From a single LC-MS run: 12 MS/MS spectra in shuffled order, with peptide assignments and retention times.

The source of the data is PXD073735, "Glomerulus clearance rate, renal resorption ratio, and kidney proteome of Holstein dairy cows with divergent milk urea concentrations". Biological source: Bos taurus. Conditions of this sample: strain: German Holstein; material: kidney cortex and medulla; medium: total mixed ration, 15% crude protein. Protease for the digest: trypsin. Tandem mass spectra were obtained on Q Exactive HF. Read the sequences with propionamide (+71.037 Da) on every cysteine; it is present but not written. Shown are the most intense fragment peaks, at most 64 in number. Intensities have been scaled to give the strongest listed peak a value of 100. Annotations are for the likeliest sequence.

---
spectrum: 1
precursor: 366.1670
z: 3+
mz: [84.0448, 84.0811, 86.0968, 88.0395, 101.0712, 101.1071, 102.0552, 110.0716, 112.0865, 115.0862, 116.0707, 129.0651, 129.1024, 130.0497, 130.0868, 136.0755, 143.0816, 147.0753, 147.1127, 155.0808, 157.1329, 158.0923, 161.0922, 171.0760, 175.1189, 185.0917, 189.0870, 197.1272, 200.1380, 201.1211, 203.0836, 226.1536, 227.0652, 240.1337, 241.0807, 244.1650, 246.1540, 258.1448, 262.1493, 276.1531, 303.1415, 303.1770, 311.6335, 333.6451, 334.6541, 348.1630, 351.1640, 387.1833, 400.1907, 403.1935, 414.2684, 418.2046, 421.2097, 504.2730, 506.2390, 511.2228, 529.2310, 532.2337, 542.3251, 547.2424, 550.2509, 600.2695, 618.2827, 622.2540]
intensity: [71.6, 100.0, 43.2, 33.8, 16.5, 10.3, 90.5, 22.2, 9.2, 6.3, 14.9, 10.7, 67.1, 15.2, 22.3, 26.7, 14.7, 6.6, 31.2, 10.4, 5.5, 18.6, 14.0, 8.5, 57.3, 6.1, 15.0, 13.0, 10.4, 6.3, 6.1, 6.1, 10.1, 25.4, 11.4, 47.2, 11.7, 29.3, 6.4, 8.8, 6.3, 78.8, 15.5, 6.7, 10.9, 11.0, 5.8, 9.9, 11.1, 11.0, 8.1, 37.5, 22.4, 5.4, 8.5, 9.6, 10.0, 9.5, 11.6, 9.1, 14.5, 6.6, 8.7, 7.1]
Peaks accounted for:
175.1189  y1
246.1540  y2
303.1770  y3
418.2046  y4
547.2424  y5
258.1448  b2
421.2097  b3
550.2509  b4
158.0923  y1-17
400.1907  y4-18
529.2310  y5-18
240.1337  b2-18
403.1935  b3-18
101.1071  a1
84.0448  immonium E-18
84.0811  immonium K-17
88.0395  immonium D
102.0552  immonium E
112.0865  immonium R-17
136.0755  immonium Y
Top hit: KEYEEDGAR
Estimated probability: 0.99
tR = 8.8 min

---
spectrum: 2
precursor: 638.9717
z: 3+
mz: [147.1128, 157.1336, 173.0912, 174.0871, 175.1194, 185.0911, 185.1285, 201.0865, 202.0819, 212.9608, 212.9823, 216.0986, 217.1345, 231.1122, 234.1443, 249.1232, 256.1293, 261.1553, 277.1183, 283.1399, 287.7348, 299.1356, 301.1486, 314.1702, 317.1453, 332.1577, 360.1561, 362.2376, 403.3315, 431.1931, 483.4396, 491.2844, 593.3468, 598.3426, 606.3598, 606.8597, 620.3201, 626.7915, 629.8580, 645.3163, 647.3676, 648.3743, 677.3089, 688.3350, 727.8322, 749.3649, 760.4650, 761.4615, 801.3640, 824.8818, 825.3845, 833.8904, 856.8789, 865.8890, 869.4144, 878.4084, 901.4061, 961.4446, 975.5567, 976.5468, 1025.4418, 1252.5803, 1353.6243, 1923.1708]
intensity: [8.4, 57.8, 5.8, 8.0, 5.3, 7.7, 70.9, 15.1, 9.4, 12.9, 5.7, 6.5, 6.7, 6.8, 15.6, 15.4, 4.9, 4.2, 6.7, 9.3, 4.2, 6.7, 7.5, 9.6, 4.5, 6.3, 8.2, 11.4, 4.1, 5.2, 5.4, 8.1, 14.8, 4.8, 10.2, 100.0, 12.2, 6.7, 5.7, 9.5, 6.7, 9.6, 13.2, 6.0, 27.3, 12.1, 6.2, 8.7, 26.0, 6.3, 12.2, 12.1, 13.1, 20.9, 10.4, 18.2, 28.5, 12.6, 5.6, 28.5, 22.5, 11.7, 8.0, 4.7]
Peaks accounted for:
147.1128  y1
234.1443  y2
362.2376  y3
491.2844  y4
620.3201  y5
749.3649  y6
878.4084  y7
1025.4418  y8
1252.5803  y10
626.7915  y10^2
1353.6243  y11
677.3089  y11^2
727.8322  y12^2
801.3640  y13^2
865.8890  y14^2
901.4061  y15^2
185.1285  b2
314.1702  b3
431.1931  y7-17^2
961.4446  y8-64
833.8904  y14-64^2
856.8789  y14-18^2
869.4144  y15-64^2
645.3163  b6-18
157.1336  a2
173.0912  int AE-28
201.0865  int AE
216.0986  int TN
231.1122  int FT-18
249.1232  int FT
277.1183  int EF
299.1356  int TTN-18
317.1453  int TTN
Top hit: IAEFTTNLM(+15.99)EEEEKSK
Estimated probability: 0.99
tR = 42.9 min

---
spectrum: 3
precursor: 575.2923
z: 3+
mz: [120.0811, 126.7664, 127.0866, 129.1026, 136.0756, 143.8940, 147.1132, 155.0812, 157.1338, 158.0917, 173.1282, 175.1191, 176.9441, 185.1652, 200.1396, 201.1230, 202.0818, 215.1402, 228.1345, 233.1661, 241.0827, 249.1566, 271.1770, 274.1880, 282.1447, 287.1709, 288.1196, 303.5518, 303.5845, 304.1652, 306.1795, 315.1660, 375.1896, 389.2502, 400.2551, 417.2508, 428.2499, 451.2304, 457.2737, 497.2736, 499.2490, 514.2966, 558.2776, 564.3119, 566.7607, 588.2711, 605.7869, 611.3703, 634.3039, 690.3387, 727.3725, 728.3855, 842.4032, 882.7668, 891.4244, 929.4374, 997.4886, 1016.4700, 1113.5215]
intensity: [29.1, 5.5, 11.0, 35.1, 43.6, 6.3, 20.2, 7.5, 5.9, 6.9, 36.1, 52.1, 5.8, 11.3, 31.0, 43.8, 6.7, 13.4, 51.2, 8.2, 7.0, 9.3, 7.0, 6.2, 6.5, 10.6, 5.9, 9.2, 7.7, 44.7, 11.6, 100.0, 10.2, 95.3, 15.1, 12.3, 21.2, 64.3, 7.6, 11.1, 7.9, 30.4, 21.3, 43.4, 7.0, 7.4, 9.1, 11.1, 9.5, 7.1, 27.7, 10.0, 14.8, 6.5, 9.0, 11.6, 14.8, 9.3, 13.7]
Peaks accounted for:
175.1191  y1
304.1652  y2
451.2304  y3
564.3119  y4
727.3725  y5
842.4032  y6
929.4374  y7
1016.4700  y8
1113.5215  y9
605.7869  y10^2
634.3039  y11^2
457.2737  b4
514.2966  b5
306.1795  b6^2
997.4886  b10
499.2490  b10^2
158.0917  y1-17
497.2736  b5-17
282.1447  int PPS
120.0811  immonium F
136.0756  immonium Y
Top hit: KTVQGPPSSDYIFER
Estimated probability: 0.99
tR = 41.3 min

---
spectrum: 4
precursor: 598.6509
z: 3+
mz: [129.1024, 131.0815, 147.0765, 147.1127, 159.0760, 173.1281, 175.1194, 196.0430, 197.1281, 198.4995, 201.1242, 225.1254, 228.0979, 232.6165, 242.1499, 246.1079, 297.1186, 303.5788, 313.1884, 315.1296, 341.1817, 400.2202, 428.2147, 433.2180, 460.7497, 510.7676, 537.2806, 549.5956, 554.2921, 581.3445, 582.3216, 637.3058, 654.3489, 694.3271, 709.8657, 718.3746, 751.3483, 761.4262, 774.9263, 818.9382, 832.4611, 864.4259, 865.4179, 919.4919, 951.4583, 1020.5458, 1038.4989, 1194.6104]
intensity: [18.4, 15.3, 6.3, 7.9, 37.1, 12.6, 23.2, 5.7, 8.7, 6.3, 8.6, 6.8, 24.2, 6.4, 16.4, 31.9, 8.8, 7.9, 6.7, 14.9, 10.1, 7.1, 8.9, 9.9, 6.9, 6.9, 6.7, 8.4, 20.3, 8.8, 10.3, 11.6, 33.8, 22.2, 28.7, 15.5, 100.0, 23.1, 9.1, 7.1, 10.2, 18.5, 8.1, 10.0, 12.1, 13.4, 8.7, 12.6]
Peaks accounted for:
175.1194  y1
761.4262  y7
832.4611  y8
919.4919  y9
1020.5458  y10
510.7676  y10^2
554.2921  y11^2
1194.6104  y12
654.3489  y13^2
718.3746  y14^2
774.9263  y15^2
159.0760  b2
246.1079  b3
709.8657  y14-17^2
228.0979  b3-18
341.1817  b4-18
582.3216  b6-18
131.0815  a2
173.1281  int SL-28
201.1242  int SL
242.1499  int LQ
Top hit: TGSLQLSSTSAGNSSLKR
Estimated probability: 0.99
tR = 28.1 min

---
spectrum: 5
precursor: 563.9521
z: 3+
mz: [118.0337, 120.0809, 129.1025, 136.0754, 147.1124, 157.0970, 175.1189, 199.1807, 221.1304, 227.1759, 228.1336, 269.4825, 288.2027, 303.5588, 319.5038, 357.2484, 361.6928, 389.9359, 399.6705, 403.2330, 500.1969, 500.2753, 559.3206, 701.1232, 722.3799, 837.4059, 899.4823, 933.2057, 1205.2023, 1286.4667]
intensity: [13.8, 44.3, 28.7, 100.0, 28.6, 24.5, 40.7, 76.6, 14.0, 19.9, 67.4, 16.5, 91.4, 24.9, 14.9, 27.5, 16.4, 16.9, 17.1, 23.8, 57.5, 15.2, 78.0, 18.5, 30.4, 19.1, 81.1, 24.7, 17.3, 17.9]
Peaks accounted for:
175.1189  y1
288.2027  y2
403.2330  y3
559.3206  y5
722.3799  y6
361.6928  y6^2
837.4059  y7
228.1336  b2
129.1025  int GV-28
157.0970  int GV
500.1969  int PSEAD
136.0754  immonium Y
Top hit: LNIQPSEADYGVDIR
Estimated probability: 0.99
tR = 56.9 min

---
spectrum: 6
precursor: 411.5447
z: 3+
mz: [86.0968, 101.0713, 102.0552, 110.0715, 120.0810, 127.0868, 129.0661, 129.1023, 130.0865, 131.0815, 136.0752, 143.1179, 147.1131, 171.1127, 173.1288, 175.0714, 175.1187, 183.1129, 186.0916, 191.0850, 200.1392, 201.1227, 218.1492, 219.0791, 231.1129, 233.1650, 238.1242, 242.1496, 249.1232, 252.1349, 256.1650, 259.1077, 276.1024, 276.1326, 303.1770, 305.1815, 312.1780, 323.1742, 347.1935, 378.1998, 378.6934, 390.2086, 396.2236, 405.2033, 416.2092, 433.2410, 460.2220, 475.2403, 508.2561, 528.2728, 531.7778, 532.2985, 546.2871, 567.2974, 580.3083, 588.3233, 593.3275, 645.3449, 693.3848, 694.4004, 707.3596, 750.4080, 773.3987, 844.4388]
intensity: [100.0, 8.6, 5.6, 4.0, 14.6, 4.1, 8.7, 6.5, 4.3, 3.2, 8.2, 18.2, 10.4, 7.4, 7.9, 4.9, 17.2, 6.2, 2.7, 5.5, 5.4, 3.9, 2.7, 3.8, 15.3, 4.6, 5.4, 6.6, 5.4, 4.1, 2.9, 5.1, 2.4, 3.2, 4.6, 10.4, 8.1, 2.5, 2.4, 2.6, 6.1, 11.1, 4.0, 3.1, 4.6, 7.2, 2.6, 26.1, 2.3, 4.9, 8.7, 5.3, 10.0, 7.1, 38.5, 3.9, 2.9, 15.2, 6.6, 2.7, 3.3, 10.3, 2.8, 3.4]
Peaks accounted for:
175.1187  y1
312.1780  y2
475.2403  y3
238.1242  y3^2
588.3233  y4
645.3449  y5
323.1742  y5^2
773.3987  y6
844.4388  y7
219.0791  b2
276.1024  b3
460.2220  b5
378.6934  y6-17^2
396.2236  b5-64
191.0850  a2
390.2086  p-64^3
129.0661  int AG
143.1179  int GI-28
171.1127  int GI
242.1496  int AGI
86.0968  immonium L/I
101.0713  immonium Q
110.0715  immonium H
136.0752  immonium Y
Top hit: M(+15.99)AGIAQGIYHR
Estimated probability: 0.99
tR = 26.4 min

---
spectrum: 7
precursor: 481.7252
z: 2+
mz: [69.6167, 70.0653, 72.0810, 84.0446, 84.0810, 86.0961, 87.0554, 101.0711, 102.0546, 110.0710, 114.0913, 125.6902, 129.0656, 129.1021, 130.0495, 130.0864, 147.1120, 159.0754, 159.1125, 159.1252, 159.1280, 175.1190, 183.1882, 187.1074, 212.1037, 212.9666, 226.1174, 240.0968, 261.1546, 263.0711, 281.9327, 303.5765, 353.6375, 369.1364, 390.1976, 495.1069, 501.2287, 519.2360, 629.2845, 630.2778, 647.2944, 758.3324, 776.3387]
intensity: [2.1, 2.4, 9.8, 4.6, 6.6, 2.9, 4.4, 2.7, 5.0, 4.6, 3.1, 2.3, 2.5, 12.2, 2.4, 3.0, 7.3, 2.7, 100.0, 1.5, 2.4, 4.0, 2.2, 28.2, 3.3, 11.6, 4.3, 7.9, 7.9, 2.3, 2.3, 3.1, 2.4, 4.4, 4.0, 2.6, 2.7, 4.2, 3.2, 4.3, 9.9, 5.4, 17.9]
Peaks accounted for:
147.1120  y1
261.1546  y2
390.1976  y3
519.2360  y4
647.2944  y5
776.3387  y6
187.1074  b2
129.1021  y1-18
130.0864  y1-17
501.2287  y4-18
629.2845  y5-18
630.2778  y5-17
758.3324  y6-18
159.1125  a2
72.0810  immonium V
84.0446  immonium E-18
84.0810  immonium K-17
87.0554  immonium N
101.0711  immonium Q
102.0546  immonium E
Top hit: SVEQEENK
Estimated probability: 0.99
tR = 8.0 min

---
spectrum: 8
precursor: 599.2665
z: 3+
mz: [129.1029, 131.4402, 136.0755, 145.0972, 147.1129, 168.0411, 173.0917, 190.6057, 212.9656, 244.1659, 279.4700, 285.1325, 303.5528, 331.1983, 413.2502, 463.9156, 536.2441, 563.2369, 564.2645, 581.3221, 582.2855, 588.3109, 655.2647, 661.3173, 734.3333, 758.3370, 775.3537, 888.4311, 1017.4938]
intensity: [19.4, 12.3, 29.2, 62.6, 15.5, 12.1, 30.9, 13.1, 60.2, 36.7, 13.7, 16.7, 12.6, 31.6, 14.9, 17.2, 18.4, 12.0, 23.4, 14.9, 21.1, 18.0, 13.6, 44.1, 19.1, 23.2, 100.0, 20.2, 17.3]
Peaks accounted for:
147.1129  y1
244.1659  y2
331.1983  y3
661.3173  y6
775.3537  y7
888.4311  y8
1017.4938  y9
173.0917  b2
563.2369  b6
129.1029  y1-18
758.3370  y7-17
145.0972  a2
Top hit: TASSDTSEELNSQDSPK
Estimated probability: 0.99
tR = 22.1 min

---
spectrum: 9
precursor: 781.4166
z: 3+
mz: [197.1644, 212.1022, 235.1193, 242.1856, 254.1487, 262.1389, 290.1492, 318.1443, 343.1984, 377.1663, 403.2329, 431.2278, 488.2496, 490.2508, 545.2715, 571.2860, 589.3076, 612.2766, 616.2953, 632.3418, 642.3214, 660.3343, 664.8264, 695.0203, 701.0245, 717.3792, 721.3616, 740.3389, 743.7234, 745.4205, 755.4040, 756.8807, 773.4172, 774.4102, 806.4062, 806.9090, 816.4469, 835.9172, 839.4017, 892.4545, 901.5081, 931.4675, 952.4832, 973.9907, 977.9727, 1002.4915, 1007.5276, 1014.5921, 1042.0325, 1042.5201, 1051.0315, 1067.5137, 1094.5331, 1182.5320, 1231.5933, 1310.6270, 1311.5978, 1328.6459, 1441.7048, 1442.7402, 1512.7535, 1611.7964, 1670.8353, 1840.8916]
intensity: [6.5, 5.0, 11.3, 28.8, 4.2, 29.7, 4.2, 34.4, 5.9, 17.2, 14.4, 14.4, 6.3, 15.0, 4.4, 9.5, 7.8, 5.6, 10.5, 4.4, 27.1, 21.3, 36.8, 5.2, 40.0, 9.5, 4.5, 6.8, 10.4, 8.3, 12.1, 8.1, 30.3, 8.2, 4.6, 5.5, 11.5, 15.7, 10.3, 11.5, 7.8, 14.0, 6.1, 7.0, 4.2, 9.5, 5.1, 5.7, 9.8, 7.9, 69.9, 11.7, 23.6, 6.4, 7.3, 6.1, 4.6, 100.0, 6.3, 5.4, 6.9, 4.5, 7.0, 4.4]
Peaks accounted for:
262.1389  y2
377.1663  y3
490.2508  y4
589.3076  y5
717.3792  y6
816.4469  y7
931.4675  y8
1094.5331  y9
1231.5933  y10
616.2953  y10^2
1328.6459  y11
664.8264  y11^2
1441.7048  y12
721.3616  y12^2
1512.7535  y13
756.8807  y13^2
1670.8353  y15
835.9172  y15^2
892.4545  y16^2
973.9907  y17^2
1002.4915  y18^2
1051.0315  y19^2
701.0245  y19^3
743.7234  y20^3
242.1856  b2
901.5081  b9
1014.5921  b10
1310.6270  y11-18
1311.5978  y11-17
1042.0325  y19-18^2
1042.5201  y19-17^2
755.4040  b14-17^2
235.1193  int PH
318.1443  int PGY
343.1984  int LGTA
431.2278  int PGYL
488.2496  int PGYLG
612.2766  int PHYDV
Top hit: IKPGYLGTAIPHYDVQVIDDK
Estimated probability: 0.99
tR = 57.2 min

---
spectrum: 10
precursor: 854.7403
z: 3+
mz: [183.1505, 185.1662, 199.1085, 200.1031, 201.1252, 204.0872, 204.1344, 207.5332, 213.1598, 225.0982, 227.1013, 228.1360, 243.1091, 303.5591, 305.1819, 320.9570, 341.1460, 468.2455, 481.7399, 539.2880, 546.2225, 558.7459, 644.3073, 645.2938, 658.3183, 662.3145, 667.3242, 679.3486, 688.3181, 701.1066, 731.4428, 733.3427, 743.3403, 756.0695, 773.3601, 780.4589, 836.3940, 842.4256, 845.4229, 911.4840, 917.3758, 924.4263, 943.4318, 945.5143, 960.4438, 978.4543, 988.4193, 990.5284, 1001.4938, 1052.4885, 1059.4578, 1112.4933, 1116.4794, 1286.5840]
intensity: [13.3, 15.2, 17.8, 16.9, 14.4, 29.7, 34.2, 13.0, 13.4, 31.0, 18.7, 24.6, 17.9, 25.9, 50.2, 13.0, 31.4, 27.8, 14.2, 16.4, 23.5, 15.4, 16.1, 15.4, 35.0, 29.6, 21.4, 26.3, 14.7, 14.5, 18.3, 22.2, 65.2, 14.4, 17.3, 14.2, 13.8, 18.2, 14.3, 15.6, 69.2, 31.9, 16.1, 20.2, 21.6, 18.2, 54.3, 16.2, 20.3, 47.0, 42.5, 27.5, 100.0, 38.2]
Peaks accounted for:
204.1344  y2
305.1819  y3
468.2455  y4
539.2880  y5
743.3403  y7
917.3758  y8
988.4193  y9
1059.4578  y10
1116.4794  y11
558.7459  y11^2
1286.5840  y13
836.3940  y17^2
200.1031  b2
662.3145  b6
978.4543  b10
924.4263  y9-64
1052.4885  y11-64
546.2225  b5-17
644.3073  b6-18
645.2938  b6-17
960.4438  b10-18
201.1252  int SL
228.1360  int GLG
243.1091  int GQG
Top hit: QAFTDVATGSLGQGLGAACGM(+15.99)AYTGK
Estimated probability: 0.99
tR = 64.7 min

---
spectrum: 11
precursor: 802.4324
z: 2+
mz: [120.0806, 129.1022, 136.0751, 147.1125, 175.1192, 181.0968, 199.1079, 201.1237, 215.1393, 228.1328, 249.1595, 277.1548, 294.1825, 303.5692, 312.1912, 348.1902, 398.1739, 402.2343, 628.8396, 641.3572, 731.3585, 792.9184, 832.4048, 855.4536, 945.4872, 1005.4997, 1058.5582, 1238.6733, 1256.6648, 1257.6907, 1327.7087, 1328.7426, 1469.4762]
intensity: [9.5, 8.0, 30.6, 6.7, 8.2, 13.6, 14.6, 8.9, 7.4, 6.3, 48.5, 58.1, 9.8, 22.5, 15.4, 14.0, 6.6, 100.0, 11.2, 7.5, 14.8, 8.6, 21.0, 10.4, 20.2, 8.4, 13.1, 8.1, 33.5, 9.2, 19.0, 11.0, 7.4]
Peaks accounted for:
147.1125  y1
402.2343  y4
731.3585  y7
832.4048  y8
945.4872  y9
1256.6648  y12
628.8396  y12^2
1327.7087  y13
277.1548  b2
348.1902  b3
129.1022  y1-18
249.1595  a2
181.0968  int PT-18
199.1079  int PT
215.1393  int TI
294.1825  int PTI-18
312.1912  int PTI
136.0751  immonium Y
Top hit: YIAPTILTDVDPGTK
Estimated probability: 0.99
tR = 65.8 min

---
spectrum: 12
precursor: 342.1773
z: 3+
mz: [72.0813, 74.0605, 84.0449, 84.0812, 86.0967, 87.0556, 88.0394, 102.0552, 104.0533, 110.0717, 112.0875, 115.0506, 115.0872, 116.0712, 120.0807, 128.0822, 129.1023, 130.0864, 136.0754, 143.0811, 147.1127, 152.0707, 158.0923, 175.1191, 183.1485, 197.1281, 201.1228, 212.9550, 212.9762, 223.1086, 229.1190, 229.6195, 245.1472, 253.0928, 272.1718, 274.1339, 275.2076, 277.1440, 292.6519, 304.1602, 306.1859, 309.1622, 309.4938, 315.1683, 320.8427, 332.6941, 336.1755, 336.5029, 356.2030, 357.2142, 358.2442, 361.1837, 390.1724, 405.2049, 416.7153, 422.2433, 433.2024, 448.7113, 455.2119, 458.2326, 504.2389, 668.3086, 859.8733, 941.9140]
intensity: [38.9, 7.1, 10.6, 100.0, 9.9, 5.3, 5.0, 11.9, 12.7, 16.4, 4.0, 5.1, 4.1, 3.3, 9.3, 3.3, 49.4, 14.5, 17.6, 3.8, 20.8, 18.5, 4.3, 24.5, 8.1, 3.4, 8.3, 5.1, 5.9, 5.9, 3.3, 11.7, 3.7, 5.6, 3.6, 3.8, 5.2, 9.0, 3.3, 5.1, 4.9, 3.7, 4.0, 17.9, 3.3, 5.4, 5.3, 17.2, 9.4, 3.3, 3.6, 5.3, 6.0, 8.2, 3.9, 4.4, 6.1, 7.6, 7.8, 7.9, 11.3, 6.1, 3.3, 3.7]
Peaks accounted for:
147.1127  y1
74.0605  y1^2
275.2076  y2
422.2433  y3
277.1440  y4^2
668.3086  y5
448.7113  y7^2
357.2142  b3
129.1023  y1-18
130.0864  y1-17
358.2442  y3-64
245.1472  y4-64^2
390.1724  y6-18^2
416.7153  y7-64^2
455.2119  b4-17
320.8427  p-64^3
336.1755  p-18^3
336.5029  p-17^3
72.0813  immonium V
84.0449  immonium E-18
84.0812  immonium K-17
88.0394  immonium D
102.0552  immonium E
104.0533  immonium M
Top hit: KVEDMM(+15.99)KK
Estimated probability: 0.95
tR = 8.1 min